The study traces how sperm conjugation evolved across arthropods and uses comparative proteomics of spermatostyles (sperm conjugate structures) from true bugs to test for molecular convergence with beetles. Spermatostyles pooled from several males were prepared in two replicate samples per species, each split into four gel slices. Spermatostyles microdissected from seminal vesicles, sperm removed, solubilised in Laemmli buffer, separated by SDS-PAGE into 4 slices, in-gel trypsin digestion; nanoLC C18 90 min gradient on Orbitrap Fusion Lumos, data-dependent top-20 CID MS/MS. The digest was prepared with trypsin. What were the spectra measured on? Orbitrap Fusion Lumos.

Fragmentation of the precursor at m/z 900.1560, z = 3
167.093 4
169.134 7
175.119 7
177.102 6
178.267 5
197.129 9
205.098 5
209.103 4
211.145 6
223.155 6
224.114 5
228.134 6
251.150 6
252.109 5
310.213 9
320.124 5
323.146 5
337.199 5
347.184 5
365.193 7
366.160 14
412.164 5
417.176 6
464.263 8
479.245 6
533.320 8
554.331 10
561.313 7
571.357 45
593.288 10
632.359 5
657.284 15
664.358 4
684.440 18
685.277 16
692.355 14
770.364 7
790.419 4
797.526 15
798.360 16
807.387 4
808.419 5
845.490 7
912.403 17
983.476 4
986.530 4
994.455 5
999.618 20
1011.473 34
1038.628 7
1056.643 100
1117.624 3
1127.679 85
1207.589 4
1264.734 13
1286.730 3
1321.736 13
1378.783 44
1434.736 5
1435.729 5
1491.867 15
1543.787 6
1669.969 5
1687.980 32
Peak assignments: y1 = 175.12, y5 = 571.36, y6 = 684.44, y7 = 797.53, y9 = 999.62, y10 = 1056.64, y11 = 1127.68, y12 = 1264.73, y14 = 1378.78, y15 = 1491.87, y17 = 1687.98, b2 = 205.10, b3 = 320.12, b4 = 417.18, b6 = 685.28, b7 = 798.36, b8 = 912.40, b9 = 1011.47, b11 = 1207.59, y5-NH3 = 554.33, y10-H2O = 1038.63, y17-H2O = 1669.97, a2 = 177.10, a6 = 657.28, a7 = 770.36, a9 = 983.48, VP-CO internal = 169.13, VP internal = 197.13, HA internal = 209.10, IP internal = 211.15, HI-CO internal = 223.16, IN internal = 228.13, HI internal = 251.15, GGH internal = 252.11, PVI internal = 310.21, GGHA internal = 323.15, HIN internal = 365.19, PMH internal = 366.16, HINV internal = 464.26, PMHI internal = 479.25, PVIGGH internal = 561.31, PMHIN internal = 593.29, PMHINV internal = 692.36
Putative peptide: GFDPMHINVPVIGGHAGTTIIPLVSR (prob. 99%)
Modifications: none
Formula: C122H196N34O33S
Intensity explained: 86%
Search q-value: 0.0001
Stretches of unproven order: G1-F2, M5-H6, P10-V11, P22-S25